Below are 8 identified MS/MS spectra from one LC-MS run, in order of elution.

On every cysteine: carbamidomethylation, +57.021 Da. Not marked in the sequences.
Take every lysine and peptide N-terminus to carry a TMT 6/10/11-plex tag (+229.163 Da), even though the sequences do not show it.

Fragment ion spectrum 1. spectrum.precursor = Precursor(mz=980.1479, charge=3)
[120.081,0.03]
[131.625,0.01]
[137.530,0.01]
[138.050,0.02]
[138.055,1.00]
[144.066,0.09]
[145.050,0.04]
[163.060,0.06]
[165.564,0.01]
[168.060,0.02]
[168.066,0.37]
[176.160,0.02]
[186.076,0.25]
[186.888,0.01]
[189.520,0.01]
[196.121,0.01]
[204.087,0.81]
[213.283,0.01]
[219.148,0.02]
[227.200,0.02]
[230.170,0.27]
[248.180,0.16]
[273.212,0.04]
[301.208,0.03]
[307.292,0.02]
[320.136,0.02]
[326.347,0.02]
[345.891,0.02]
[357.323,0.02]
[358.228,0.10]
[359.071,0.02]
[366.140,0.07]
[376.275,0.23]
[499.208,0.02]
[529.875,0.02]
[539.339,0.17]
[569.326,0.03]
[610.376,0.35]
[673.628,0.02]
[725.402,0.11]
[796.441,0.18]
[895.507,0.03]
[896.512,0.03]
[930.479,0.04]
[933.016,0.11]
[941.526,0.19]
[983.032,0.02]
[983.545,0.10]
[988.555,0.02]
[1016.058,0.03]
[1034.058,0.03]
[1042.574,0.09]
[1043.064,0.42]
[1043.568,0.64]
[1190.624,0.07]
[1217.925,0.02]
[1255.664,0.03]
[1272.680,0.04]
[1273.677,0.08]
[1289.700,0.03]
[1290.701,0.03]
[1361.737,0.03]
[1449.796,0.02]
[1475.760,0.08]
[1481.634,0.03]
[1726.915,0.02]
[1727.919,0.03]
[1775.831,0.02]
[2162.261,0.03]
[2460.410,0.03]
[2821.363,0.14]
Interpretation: AGPN[Glycan:HexNAc2Hex4]GTLFVADAYK at M+2, probability 90%
Bond coverage: 10 of 13
Labelled peaks: 376.275 (y(1) +K); 539.339 (y(2) +Y); 610.376 (y(3) +A); 725.402 (y(4) +D); 796.441 (y(5) +A); 895.507 (y(6) +V); 1042.574 (y(7) +F); 301.208 (b(1) +A); 358.228 (b(2) +G); 569.326 (b(4) +PN); 1272.680 (b(11)); 273.212 (a(1)); 138.055 (oxonium HexNAc fragment); 144.066 (oxonium HexNAc fragment); 168.066 (oxonium HexNAc-2H2O); 186.076 (oxonium HexNAc-H2O); 204.087 (oxonium HexNAc); 366.140 (oxonium HexHexNAc); 941.526 (Y0++); 1043.064 (Y1++); 120.081 (imm(F)); 230.170 (whole tag); 896.512 (y(6) isotope); 1043.568 (Y1++ isotope); 1273.677 (b(11) isotope)

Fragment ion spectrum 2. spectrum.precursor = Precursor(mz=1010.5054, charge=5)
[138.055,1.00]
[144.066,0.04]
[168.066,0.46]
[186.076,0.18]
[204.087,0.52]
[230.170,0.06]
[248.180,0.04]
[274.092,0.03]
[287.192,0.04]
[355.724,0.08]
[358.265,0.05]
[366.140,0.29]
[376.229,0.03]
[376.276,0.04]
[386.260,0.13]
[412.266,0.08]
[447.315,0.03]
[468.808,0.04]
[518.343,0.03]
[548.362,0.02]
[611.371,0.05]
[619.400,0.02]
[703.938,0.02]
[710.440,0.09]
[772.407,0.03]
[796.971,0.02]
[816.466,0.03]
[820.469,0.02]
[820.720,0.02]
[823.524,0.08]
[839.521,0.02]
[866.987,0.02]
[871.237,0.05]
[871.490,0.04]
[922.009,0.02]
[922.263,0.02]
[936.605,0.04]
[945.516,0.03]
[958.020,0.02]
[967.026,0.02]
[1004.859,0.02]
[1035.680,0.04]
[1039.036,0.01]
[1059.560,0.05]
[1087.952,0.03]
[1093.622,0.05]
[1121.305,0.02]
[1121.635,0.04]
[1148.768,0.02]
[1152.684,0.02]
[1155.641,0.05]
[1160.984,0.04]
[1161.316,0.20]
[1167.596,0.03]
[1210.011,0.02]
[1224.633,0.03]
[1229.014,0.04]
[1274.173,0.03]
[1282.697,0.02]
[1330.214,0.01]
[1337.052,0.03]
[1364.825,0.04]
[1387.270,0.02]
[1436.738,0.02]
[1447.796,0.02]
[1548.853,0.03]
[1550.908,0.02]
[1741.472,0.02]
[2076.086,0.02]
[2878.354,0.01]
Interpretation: GVPQVLIVITDGESHDADKLN[Glycan:HexNAc4Hex5Fuc1]ATAK at M+1, probability 90%
Bond coverage: 16 of 24
Labelled peaks: 376.276 (y(1) +K); 447.315 (y(2) +A); 548.362 (y(3) +T); 619.400 (y(4) +A); 958.020 (y(14)++); 287.192 (b(1) +G); 386.260 (b(2) +V); 611.371 (b(4) +PQ); 710.440 (b(5) +V); 823.524 (b(6) +L); 936.605 (b(7) +I); 1035.680 (b(8) +V); 1148.768 (b(9) +I); 1364.825 (b(11) +TD); 1550.908 (b(13) +GE); 945.516 (b(16)++ +SHD); 2076.086 (b(18) +AD); 358.265 (a(2)); 138.055 (oxonium HexNAc fragment); 144.066 (oxonium HexNAc fragment); 168.066 (oxonium HexNAc-2H2O); 186.076 (oxonium HexNAc-H2O); 204.087 (oxonium HexNAc); 366.140 (oxonium HexHexNAc); 820.469 (Y0++++); 871.237 (Y1++++); 922.009 (Y2++++); 1093.622 (Y0+++); 1161.316 (Y1+++); 1210.011 (Y1+Fuc+++); 1229.014 (Y2+++); 1337.052 (Y4+++); 1741.472 (Y1++); 230.170 (whole tag); 820.720 (Y0++++ isotope); 871.490 (Y1++++ isotope); 922.263 (Y2++++ isotope)

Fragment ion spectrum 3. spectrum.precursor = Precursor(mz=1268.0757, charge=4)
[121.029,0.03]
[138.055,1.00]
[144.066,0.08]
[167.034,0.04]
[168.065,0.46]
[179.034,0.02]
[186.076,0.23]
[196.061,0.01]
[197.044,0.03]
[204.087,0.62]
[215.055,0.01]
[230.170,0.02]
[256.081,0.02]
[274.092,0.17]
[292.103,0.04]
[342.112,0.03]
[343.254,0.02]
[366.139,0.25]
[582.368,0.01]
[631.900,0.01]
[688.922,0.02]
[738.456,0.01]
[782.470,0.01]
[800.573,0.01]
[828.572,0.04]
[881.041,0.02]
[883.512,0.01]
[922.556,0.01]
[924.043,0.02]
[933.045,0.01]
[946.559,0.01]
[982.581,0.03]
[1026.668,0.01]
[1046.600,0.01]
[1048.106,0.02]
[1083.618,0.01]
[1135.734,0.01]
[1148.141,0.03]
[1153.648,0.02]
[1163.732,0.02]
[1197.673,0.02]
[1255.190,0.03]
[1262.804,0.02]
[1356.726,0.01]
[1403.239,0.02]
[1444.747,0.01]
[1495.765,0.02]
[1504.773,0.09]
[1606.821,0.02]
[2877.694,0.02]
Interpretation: LAGKPTHVNVSVVMAEVDGTCY with an N-glycan of about 2264 Da, composition not settled, probability 90%
Labelled peaks: 342.112 (y(2) +CY); 343.254 (b(1) +L); 828.572 (b(4) +AGK); 1026.668 (b(6) +PT); 1163.732 (b(7) +H); 582.368 (b(7)++); 1262.804 (b(8) +V); 631.900 (b(8)++); 688.922 (b(9)++ +N); 738.456 (b(10)++ +V); 881.041 (b(13)++ +SVV); 946.559 (b(14)++ +M); 1046.600 (b(16)++ +AE); 1153.648 (b(18)++ +VD); 800.573 (a(4)); 1135.734 (a(7)); 138.055 (oxonium HexNAc fragment); 144.066 (oxonium HexNAc fragment); 168.065 (oxonium HexNAc-2H2O); 186.076 (oxonium HexNAc-H2O); 204.087 (oxonium HexNAc); 366.139 (oxonium HexHexNAc); 1403.239 (Y0++); 1504.773 (Y1++); 230.170 (whole tag)

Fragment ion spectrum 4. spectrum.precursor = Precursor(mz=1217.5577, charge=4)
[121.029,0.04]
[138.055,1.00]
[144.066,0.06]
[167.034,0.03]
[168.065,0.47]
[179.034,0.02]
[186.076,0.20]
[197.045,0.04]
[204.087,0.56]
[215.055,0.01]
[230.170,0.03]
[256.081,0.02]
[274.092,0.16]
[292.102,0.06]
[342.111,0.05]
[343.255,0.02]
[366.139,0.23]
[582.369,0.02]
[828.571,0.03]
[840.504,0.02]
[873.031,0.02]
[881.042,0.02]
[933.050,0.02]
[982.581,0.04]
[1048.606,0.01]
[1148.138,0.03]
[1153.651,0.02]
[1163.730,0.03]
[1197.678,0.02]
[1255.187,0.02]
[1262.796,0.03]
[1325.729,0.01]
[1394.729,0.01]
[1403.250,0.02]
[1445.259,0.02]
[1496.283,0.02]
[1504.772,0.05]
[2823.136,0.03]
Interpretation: LAGKPTHVNVSVVMAEVDGTCY with an N-glycan of about 2061 Da, composition not settled, taking the precursor as the M+1 isotope peak, probability 90%
Labelled peaks: 342.111 (y(2) +CY); 343.255 (b(1) +L); 828.571 (b(4) +AGK); 1163.730 (b(7) +PTH); 582.369 (b(7)++); 1262.796 (b(8) +V); 881.042 (b(13)++); 1153.651 (b(18)++); 138.055 (oxonium HexNAc fragment); 144.066 (oxonium HexNAc fragment); 168.065 (oxonium HexNAc-2H2O); 186.076 (oxonium HexNAc-H2O); 204.087 (oxonium HexNAc); 366.139 (oxonium HexHexNAc); 1403.250 (Y0++); 1504.772 (Y1++); 230.170 (whole tag)

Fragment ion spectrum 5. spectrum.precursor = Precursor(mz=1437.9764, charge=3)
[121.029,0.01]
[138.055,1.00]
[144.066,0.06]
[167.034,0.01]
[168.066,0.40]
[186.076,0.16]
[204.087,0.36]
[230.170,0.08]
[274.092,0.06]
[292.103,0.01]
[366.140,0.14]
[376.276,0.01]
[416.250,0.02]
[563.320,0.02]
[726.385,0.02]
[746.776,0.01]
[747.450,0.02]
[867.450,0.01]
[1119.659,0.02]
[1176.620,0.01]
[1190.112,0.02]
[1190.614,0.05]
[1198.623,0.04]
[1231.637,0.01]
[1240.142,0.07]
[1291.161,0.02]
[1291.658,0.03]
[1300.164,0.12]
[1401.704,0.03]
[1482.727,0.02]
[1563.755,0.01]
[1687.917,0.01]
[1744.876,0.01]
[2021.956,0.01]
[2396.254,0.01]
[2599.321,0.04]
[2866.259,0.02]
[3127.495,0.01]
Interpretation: WFYIASAFRNEEYN[Glycan:HexNAc4Hex5NeuAc1]K at M+2, probability 90%
Bond coverage: 4 of 14
Labelled peaks: 376.276 (y(1) +K); 416.250 (b(1) +W); 563.320 (b(2) +F); 726.385 (b(3) +Y); 138.055 (oxonium HexNAc fragment); 144.066 (oxonium HexNAc fragment); 168.066 (oxonium HexNAc-2H2O); 186.076 (oxonium HexNAc-H2O); 204.087 (oxonium HexNAc); 274.092 (oxonium NeuAc-H2O); 292.103 (oxonium NeuAc); 366.140 (oxonium HexHexNAc); 1198.623 (Y0++); 1300.164 (Y1++); 1401.704 (Y2++); 1482.727 (Y3++); 1563.755 (Y4++); 2396.254 (Y0); 2599.321 (Y1); 230.170 (whole tag)

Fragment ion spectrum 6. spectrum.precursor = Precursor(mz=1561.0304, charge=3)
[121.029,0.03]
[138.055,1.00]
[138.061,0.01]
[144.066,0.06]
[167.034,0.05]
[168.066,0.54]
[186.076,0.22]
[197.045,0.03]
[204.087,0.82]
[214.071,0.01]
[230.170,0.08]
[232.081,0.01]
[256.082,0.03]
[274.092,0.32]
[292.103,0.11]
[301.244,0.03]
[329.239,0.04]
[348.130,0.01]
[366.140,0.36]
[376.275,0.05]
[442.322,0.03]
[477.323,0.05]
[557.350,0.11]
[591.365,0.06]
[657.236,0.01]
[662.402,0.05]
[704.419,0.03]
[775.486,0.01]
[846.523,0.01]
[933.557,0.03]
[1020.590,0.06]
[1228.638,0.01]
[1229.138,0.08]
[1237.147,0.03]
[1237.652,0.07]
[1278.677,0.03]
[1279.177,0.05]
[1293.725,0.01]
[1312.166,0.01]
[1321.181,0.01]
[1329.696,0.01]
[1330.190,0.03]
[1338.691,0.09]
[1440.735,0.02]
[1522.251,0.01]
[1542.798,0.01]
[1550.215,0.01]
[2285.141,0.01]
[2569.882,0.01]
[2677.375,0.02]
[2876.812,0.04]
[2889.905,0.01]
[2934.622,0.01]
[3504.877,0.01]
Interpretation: VIDFNCTTSSVSSALANTK, glycosylated (about 2206 Da of glycan, composition uncertain), taking the precursor as the M+2 isotope peak, probability 90%
Labelled peaks: 376.275 (y(1) +K); 477.323 (y(2) +T); 591.365 (y(3) +N); 662.402 (y(4) +A); 775.486 (y(5) +L); 846.523 (y(6) +A); 933.557 (y(7) +S); 1020.590 (y(8) +S); 1293.725 (y(11) +SSV); 329.239 (b(1) +V); 442.322 (b(2) +I); 557.350 (b(3) +D); 704.419 (b(4) +F); 301.244 (a(1)); 138.055 (oxonium HexNAc fragment); 144.066 (oxonium HexNAc fragment); 168.066 (oxonium HexNAc-2H2O); 186.076 (oxonium HexNAc-H2O); 204.087 (oxonium HexNAc); 274.092 (oxonium NeuAc-H2O); 292.103 (oxonium NeuAc); 366.140 (oxonium HexHexNAc); 657.236 (oxonium HexHexNAcNeuAc); 1237.147 (Y0++); 1338.691 (Y1++); 230.170 (whole tag); 1237.652 (Y0++ isotope)

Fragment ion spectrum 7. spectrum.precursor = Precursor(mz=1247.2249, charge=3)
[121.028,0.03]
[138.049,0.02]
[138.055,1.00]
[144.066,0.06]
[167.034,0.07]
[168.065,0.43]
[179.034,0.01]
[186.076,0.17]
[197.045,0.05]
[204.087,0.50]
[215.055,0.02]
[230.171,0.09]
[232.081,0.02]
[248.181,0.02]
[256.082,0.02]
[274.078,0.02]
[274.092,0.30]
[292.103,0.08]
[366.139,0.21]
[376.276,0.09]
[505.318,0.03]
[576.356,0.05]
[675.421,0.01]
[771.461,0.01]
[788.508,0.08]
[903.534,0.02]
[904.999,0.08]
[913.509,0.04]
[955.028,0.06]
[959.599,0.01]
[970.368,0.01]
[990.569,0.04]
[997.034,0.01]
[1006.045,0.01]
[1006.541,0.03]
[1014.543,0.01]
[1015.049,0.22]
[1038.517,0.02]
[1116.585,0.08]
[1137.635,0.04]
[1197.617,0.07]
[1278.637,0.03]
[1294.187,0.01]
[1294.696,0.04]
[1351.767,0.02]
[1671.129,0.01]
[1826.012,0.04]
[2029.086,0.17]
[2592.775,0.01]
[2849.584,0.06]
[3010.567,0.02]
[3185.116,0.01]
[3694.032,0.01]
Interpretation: NMTLFSDLVAEK plus an N-glycan near 1914 Da; its composition is open, probability 90%
Labelled peaks: 376.276 (y(1) +K); 505.318 (y(2) +E); 576.356 (y(3) +A); 675.421 (y(4) +V); 788.508 (y(5) +L); 903.534 (y(6) +D); 990.569 (y(7) +S); 1137.635 (y(8) +F); 1351.767 (y(10) +TL); 1038.517 (b(7)); 138.055 (oxonium HexNAc fragment); 144.066 (oxonium HexNAc fragment); 168.065 (oxonium HexNAc-2H2O); 186.076 (oxonium HexNAc-H2O); 204.087 (oxonium HexNAc); 274.092 (oxonium NeuAc-H2O); 292.103 (oxonium NeuAc); 366.139 (oxonium HexHexNAc); 913.509 (Y0++); 1015.049 (Y1++); 1116.585 (Y2++); 1197.617 (Y3++); 1278.637 (Y4++); 1826.012 (Y0); 2029.086 (Y1); 230.171 (whole tag)

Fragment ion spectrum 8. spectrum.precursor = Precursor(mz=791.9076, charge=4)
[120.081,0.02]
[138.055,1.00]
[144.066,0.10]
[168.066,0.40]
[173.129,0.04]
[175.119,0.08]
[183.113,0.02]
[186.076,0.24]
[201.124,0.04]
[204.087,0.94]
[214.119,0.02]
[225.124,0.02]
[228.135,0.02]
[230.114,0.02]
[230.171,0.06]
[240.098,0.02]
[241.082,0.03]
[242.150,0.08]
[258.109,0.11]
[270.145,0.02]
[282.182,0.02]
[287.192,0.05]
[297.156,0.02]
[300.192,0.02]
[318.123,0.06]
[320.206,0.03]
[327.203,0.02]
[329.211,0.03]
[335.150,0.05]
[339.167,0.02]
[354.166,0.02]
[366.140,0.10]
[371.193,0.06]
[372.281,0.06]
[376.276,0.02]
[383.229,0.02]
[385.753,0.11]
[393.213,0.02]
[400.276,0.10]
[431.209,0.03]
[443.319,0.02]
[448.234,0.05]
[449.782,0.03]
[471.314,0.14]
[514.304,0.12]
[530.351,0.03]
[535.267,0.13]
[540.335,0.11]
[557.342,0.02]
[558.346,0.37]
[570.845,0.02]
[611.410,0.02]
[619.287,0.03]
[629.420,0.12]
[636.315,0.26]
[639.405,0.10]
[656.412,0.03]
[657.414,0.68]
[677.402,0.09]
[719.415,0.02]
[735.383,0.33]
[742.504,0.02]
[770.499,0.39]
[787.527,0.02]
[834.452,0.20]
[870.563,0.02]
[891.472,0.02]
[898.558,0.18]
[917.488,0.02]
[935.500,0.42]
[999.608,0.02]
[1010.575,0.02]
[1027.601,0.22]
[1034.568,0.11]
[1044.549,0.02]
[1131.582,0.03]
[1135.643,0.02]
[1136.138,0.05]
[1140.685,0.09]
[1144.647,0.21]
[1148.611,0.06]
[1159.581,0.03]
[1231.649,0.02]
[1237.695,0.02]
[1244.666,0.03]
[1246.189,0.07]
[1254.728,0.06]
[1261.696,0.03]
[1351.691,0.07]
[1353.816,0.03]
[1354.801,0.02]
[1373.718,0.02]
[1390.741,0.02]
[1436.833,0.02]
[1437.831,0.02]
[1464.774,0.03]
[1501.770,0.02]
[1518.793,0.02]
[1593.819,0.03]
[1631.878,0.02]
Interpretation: GIASVLQELNVTVVTSLCR, glycosylated (about 876 Da of glycan, composition uncertain), probability 90%
Labelled peaks: 175.119 (y(1) +R); 335.150 (y(2) +C); 448.234 (y(3) +L); 535.267 (y(4) +S); 636.315 (y(5) +T); 735.383 (y(6) +V); 834.452 (y(7) +V); 935.500 (y(8) +T); 1034.568 (y(9) +V); 1148.611 (y(10) +N); 1261.696 (y(11) +L); 1390.741 (y(12) +E); 1518.793 (y(13) +Q); 1631.878 (y(14) +L); 287.192 (b(1) +G); 400.276 (b(2) +I); 471.314 (b(3) +A); 558.346 (b(4) +S); 657.414 (b(5) +V); 770.499 (b(6) +L); 898.558 (b(7) +Q); 1027.601 (b(8) +E); 1140.685 (b(9) +L); 1254.728 (b(10) +N); 318.123 (y(2)-NH3); 431.209 (y(3)-NH3); 619.287 (y(5)-NH3); 917.488 (y(8)-H2O); 1131.582 (y(10)-NH3); 1244.666 (y(11)-NH3); 1373.718 (y(12)-NH3); 1501.770 (y(13)-NH3); 540.335 (b(4)-H2O); 639.405 (b(5)-H2O); 1010.575 (b(8)-NH3); 1237.695 (b(10)-NH3); 1436.833 (b(12)-H2O); 372.281 (a(2)); 443.319 (a(3)); 530.351 (a(4)); 629.420 (a(5)); 742.504 (a(6)); 870.563 (a(7)); 999.608 (a(8)); 138.055 (oxonium HexNAc fragment); 144.066 (oxonium HexNAc fragment); 168.066 (oxonium HexNAc-2H2O); 186.076 (oxonium HexNAc-H2O); 204.087 (oxonium HexNAc); 366.140 (oxonium HexHexNAc); 1144.647 (Y0++); 1246.189 (Y1++); 173.129 (internal VT-CO); 183.113 (internal VT-H2O); 201.124 (internal VT); 214.119 (internal NV); 228.135 (internal LN); 230.114 (internal QE-CO); 240.098 (internal QE-H2O); 242.150 (internal LQ); 258.109 (internal QE); 282.182 (internal SVL-H2O); 300.192 (internal SVL); 327.203 (internal LNV); 371.193 (internal LQE); 230.171 (whole tag); 1437.831 (b(12)-H2O isotope)

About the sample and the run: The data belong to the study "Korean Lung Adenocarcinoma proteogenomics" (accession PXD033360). Organism of origin: Homo sapiens. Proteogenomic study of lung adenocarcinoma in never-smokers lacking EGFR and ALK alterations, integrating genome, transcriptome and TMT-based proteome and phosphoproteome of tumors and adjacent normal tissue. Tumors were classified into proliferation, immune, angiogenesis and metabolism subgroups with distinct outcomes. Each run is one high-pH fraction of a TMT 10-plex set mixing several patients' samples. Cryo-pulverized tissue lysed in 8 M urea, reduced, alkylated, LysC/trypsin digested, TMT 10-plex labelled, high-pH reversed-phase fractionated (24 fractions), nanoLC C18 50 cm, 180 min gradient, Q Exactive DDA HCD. Protein digestion was performed with trypsin. How were the spectra acquired? On Q Exactive, using HCD.